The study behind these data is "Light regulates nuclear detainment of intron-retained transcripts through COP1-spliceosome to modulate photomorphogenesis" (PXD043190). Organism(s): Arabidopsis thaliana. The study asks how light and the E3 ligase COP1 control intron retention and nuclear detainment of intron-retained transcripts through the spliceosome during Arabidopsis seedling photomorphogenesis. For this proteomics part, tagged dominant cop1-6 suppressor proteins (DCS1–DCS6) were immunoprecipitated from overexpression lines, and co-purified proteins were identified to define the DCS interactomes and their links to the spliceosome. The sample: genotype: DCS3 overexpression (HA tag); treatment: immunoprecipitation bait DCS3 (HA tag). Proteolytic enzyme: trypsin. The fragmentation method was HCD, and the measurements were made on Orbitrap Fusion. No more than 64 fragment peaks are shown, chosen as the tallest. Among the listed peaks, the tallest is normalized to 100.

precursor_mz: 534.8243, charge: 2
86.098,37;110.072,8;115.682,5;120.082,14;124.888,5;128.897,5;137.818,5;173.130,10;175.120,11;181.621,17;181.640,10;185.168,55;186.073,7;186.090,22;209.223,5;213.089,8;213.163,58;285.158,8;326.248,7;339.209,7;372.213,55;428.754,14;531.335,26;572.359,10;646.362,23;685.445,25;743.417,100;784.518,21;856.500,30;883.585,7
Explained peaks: immonium L/I (86.098); y1 (175.120); a2 (185.168); internal PD (213.089); b2 (213.163); b3 (326.248); y7^2+ (372.213); y8^2+ (428.754); y5 (531.335); y6 (646.362); y7 (743.417); y8 (856.500)
Peptide call: LVLPDGSVLR, 99%
Modified residues: none | Molecular formula: C48H85N13O14 | Precursor mass error: +0.1 ppm | Intensity explained: 69% | Bond coverage: 5 of 9 | Precursor neutral mass: 1067.634 Da